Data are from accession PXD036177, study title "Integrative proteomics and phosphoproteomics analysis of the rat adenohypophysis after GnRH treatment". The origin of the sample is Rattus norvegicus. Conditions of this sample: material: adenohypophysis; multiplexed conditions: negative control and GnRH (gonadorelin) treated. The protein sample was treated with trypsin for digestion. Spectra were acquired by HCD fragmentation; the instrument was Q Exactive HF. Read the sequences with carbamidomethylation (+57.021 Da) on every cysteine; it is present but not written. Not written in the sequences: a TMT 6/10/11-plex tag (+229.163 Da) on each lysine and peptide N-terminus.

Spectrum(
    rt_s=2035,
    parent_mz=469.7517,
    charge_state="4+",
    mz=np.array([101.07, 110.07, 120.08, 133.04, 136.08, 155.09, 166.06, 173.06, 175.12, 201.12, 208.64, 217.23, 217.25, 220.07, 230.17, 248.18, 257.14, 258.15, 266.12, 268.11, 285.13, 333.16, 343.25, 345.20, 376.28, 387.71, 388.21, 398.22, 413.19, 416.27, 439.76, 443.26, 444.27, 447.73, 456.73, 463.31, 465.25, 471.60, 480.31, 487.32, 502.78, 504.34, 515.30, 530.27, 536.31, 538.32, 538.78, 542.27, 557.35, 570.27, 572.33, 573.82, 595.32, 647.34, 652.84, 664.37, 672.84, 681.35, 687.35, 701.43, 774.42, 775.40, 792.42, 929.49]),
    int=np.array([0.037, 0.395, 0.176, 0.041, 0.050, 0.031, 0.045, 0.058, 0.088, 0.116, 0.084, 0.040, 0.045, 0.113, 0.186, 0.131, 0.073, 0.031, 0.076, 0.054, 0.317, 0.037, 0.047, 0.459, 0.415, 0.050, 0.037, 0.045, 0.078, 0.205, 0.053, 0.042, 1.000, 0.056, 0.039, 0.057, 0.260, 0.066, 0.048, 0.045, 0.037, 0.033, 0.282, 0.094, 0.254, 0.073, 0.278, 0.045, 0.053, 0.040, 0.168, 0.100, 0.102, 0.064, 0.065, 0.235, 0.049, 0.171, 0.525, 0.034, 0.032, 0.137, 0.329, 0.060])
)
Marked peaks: y1+ +K 376.28, y2+ +C 536.31, y3+ +Q 664.37, y4+ +Q 792.42, y5+ +H 929.49, y5++ 465.25, y6++ +F 538.78, y7++ +I 595.32, y8++ +D 652.84, y9++ +G 681.35, b1+ +D 345.20, b2+ +V 444.27, b3+ +A 515.30, b4+ +G 572.33, b5+ +D 687.35, y3-NH3+ 647.34, y4-H2O+ 774.42, y4-NH3+ 775.40, y4-NH3++ 388.21, y5-NH3++ 456.73, y6-NH3++ 530.27, y9-NH3++ 672.84, a2+ 416.27, int(GD) 173.06, int(FH-CO) 257.14, int(HQ) 266.12, int(FH) 285.13, int(IFH) 398.22, int(FHQ) 413.19, imm(Q) 101.07, imm(H) 110.07, imm(F) 120.08, imm(C(cam)) 133.04, tag ion 230.17
Best hit: DVAGDIFHQQCK (almost certain, 99%)
Modifications: only the fixed ones
Molecular formula: C76[13C]8H132N20[15N]2O24S
Precursor mass error: +3.3 ppm
Share of listed intensity explained: 79%
Backbone bonds with an ion: 11 of 11
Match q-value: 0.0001
Observed mass: 1874.978 Da
Order taken from the database: none